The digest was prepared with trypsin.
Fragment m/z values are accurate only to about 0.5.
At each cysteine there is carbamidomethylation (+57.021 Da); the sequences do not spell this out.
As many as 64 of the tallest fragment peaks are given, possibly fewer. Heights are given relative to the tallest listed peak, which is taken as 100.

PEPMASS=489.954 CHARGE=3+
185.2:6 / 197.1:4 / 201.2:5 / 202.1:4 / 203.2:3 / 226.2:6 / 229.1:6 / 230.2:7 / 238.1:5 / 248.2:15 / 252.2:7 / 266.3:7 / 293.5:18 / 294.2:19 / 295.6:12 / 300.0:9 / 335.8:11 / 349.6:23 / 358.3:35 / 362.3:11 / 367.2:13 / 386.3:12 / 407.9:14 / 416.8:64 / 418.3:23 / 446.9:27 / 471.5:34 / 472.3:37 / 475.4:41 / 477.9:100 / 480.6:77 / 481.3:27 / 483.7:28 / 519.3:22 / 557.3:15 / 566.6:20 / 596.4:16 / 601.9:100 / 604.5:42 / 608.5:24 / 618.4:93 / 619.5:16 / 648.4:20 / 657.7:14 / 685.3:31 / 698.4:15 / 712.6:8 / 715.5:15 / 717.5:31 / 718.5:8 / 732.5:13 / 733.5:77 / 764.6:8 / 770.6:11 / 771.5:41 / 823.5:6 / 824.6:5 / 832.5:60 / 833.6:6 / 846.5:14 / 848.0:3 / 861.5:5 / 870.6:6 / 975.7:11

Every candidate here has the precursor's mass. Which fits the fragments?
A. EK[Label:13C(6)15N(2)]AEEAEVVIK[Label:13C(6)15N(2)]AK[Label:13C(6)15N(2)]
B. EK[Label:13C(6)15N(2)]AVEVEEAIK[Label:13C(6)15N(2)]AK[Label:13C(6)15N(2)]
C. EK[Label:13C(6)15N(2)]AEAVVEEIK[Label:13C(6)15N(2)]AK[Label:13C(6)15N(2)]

C, i.e. EK[Label:13C(6)15N(2)]AEAVVEEIK[Label:13C(6)15N(2)]AK[Label:13C(6)15N(2)].

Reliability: 0.99
Peak assignments: 601.9 y11++; 733.5 y6; 416.8 y7++; 832.5 y7; 604.5 y5; 475.4 y4; 519.3 b5-H2O; 566.6 y10++; 648.4 b12-H2O++; 248.2 b2-H2O; 657.7 b12++; 407.9 y7-H2O++; 846.5 b8-H2O; 367.2 y6++; 362.3 y3; 266.3 b2; 833.6 y7 M+1; 226.2 y2